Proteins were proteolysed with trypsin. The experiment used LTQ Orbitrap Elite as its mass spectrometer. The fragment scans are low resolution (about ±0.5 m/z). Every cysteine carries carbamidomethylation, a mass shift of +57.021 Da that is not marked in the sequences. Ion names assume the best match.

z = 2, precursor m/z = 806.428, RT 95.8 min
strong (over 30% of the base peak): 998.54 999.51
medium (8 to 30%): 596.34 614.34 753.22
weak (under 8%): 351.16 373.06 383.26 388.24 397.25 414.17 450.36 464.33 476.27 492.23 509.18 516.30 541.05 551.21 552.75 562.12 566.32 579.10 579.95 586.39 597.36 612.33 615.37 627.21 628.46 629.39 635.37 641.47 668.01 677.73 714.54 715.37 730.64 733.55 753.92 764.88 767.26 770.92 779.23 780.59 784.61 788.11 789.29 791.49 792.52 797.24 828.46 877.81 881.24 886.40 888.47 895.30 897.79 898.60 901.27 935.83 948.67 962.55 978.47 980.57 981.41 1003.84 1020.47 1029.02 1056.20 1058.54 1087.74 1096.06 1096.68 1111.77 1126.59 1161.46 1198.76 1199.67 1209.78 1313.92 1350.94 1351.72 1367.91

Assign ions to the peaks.
y_6 715.37
y_9 998.54
b_4 414.17
a_6 586.39
b_6-18 or y_5-18 596.34
y_5 or b_6 614.34
y_9 13C 999.51

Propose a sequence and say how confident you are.
GQLDSIPVSTPLCPK
Est. probability: 0.99
Next best: none close

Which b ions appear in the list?
b4.